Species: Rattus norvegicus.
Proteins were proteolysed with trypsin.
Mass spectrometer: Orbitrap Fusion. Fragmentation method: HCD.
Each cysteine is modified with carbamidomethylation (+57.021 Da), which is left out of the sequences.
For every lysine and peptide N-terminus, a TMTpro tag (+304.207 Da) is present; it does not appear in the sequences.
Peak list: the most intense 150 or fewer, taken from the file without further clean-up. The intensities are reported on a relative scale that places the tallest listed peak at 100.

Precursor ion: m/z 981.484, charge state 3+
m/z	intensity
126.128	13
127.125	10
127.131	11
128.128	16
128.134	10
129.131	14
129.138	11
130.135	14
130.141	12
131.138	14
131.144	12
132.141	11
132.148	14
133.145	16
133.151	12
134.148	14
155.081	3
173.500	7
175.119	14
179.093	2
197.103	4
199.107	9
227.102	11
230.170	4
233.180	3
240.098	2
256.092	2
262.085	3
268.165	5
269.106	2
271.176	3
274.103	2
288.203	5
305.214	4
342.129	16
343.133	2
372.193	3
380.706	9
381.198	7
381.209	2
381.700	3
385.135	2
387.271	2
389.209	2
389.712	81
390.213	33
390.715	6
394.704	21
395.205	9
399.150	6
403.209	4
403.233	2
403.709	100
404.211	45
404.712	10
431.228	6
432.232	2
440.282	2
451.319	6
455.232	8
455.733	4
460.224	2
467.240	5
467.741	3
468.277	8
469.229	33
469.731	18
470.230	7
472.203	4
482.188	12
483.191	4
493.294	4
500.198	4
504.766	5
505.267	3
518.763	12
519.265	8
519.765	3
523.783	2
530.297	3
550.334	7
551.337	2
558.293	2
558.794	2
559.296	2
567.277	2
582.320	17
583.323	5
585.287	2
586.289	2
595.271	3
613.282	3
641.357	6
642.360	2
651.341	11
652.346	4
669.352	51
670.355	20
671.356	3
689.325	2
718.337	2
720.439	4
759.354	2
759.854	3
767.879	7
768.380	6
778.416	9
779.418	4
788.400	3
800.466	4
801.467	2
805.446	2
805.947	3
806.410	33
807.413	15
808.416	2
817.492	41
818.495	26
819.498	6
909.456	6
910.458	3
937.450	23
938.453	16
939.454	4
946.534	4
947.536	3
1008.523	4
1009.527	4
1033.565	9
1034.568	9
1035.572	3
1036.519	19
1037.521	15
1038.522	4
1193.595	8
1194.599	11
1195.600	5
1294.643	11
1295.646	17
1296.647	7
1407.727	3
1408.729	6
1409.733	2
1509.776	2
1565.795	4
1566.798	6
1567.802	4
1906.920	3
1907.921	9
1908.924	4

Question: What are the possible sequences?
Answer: {"YNSHMVPEDGTLTCSEPGIYVLR": 0.99}

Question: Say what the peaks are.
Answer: [(175.12, "y1"), (288.20, "y2"), (387.27, "y3"), (550.33, "y4"), (720.44, "y6"), (817.49, "y7"), (946.53, "y8"), (1033.57, "y9"), (1193.60, "y10"), (1294.64, "y11"), (1407.73, "y12"), (1565.80, "y14"), (1906.92, "y17"), (468.28, "b1"), (582.32, "b2"), (669.35, "b3"), (806.41, "b4"), (403.71, "b4 2+"), (937.45, "b5"), (469.23, "b5 2+"), (1036.52, "b6"), (518.76, "b6 2+"), (689.33, "b9 2+"), (271.18, "y2-NH3"), (800.47, "y7-NH3"), (651.34, "b3-H2O"), (788.40, "b4-H2O"), (394.70, "b4-H2O 2+"), (460.22, "b5-H2O 2+"), (759.35, "b11-H2O 2+"), (440.28, "a1"), (641.36, "a3"), (778.42, "a4"), (909.46, "a5"), (1008.52, "a6"), (155.08, "internal PG"), (199.11, "internal PE-CO"), (227.10, "internal PE"), (256.09, "internal DGT-H2O"), (262.09, "internal TC"), (268.17, "internal PGI"), (269.11, "internal HM"), (274.10, "internal DGT"), (342.13, "internal PED"), (399.15, "internal PEDG"), (431.23, "internal PGIY"), (500.20, "internal PEDGT"), (530.30, "internal PGIYV"), (613.28, "internal PEDGTL"), (305.21, "tag ion"), (126.13, "tag reporter"), (127.13, "tag reporter"), (127.13, "tag reporter"), (128.13, "tag reporter"), (128.13, "tag reporter"), (129.13, "tag reporter"), (129.14, "tag reporter"), (130.14, "tag reporter"), (130.14, "tag reporter"), (131.14, "tag reporter"), (131.14, "tag reporter"), (132.14, "tag reporter"), (132.15, "tag reporter"), (133.15, "tag reporter"), (133.15, "tag reporter"), (134.15, "tag reporter"), (343.13, "internal PED M+1"), (395.21, "b4-H2O 2+ M+1"), (404.21, "b4 2+ M+1"), (404.71, "b4 2+ M+2"), (432.23, "internal PGIY M+1"), (469.73, "b5 2+ M+1"), (470.23, "b5 2+ M+2"), (519.27, "b6 2+ M+1"), (519.77, "b6 2+ M+2"), (551.34, "y4 M+1"), (583.32, "b2 M+1"), (642.36, "a3 M+1"), (652.35, "b3-H2O M+1"), (670.36, "b3 M+1"), (671.36, "b3 M+2"), (759.85, "b11-H2O 2+ M+1"), (779.42, "a4 M+1"), (801.47, "y7-NH3 M+1"), (807.41, "b4 M+1"), (808.42, "b4 M+2"), (818.50, "y7 M+1"), (819.50, "y7 M+2"), (910.46, "a5 M+1"), (938.45, "b5 M+1"), (939.45, "b5 M+2"), (947.54, "y8 M+1"), (1009.53, "a6 M+1"), (1034.57, "y9 M+1"), (1035.57, "y9 M+2"), (1037.52, "b6 M+1"), (1038.52, "b6 M+2"), (1194.60, "y10 M+1"), (1195.60, "y10 M+2"), (1295.65, "y11 M+1"), (1296.65, "y11 M+2"), (1566.80, "y14 M+1"), (1567.80, "y14 M+2")]